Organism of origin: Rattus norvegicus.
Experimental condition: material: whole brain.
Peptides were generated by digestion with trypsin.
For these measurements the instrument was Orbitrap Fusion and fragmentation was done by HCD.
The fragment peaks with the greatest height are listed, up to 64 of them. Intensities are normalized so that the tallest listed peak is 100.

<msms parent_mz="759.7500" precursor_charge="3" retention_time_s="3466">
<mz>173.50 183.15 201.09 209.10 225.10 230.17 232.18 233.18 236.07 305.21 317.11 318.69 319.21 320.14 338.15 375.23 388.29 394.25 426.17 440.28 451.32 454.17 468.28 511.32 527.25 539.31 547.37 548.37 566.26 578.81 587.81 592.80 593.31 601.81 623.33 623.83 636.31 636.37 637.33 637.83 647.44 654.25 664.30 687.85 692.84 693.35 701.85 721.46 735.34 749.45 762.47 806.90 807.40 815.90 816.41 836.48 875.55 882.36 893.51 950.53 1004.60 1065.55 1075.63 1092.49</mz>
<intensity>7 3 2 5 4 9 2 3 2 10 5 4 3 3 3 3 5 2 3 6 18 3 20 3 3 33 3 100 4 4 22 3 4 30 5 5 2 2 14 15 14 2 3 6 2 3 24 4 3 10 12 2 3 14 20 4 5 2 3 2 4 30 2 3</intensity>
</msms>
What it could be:
1. [+304.2071]-YAPISGGDHAEIDVPK[+304.2071]	confident
Formula: C90[13C]14H163N21[15N]4O31; Mass error: -0.7 ppm; Share of listed intensity explained: 79%; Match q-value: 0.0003; Measured neutral mass: 2276.228 Da
Assignments: 201.09 internal AE; 209.10 internal HA; 305.21 intact tag; 317.11 internal SGGD; 320.14 internal HAE-H2O; 338.15 internal HAE; 440.28 a1; 451.32 y1; 468.28 b1; 511.32 a2; 527.25 internal PISGGD; 539.31 b2; 548.37 y2; 592.80 b9-H2O^2; 593.31 b9-H2O^2 isotope; 601.81 b9^2; 636.37 b3; 637.33 b10^2; 637.83 b10^2 isotope; 647.44 y3; 692.84 b11-H2O^2; 693.35 b11-H2O^2 isotope; 701.85 b11^2; 721.46 a4; 749.45 b4; 762.47 y4; 806.90 b13-H2O^2; 807.40 b13-H2O^2 isotope; 815.90 b13^2; 816.41 b13^2 isotope; 836.48 b5; 875.55 y5; 893.51 b6; 950.53 b7; 1004.60 y6; 1065.55 b8; 1075.63 y7